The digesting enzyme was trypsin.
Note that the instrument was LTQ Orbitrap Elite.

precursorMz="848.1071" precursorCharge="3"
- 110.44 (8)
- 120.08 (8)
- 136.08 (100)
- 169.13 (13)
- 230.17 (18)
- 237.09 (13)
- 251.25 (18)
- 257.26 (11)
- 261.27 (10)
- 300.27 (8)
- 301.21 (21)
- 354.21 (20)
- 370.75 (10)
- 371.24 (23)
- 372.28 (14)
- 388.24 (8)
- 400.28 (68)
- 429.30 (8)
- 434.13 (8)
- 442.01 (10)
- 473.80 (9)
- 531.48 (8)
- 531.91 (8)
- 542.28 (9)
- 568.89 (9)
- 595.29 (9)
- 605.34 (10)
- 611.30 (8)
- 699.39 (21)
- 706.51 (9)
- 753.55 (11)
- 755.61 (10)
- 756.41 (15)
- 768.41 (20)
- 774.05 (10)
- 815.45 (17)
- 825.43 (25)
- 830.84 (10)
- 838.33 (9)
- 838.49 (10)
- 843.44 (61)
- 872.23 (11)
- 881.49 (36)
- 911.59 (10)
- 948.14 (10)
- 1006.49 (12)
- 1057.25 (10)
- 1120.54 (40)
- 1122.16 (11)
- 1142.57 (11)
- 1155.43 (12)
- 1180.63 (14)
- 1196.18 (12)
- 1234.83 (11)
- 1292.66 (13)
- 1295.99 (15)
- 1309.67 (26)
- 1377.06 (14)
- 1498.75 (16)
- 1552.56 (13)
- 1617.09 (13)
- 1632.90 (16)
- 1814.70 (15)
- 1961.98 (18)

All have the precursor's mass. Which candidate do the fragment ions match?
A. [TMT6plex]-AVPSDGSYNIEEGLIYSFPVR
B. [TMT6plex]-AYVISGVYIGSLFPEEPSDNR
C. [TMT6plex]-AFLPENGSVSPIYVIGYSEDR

[TMT6plex]-AVPSDGSYNIEEGLIYSFPVR (A). Matching b and y ions: 13 for A, 1 for B and 1 for C.

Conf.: 0.99
Explained peaks:
Imm-F 120.08
Imm-Y 136.08
intact tag 230.17
b1+ 301.21
y3-NH3+ 354.21
y3+ 371.24
a2+ 372.28
b2+ 400.28
y5+ 605.34
b5+ 699.39
b6+ 756.41
y6+ 768.41
b7-H2O+ 825.43
b7+ 843.44
y7+ 881.49
b8+ 1006.49
b9+ 1120.54
y10+ 1180.63
y11-NH3+ 1292.66
y11+ 1309.67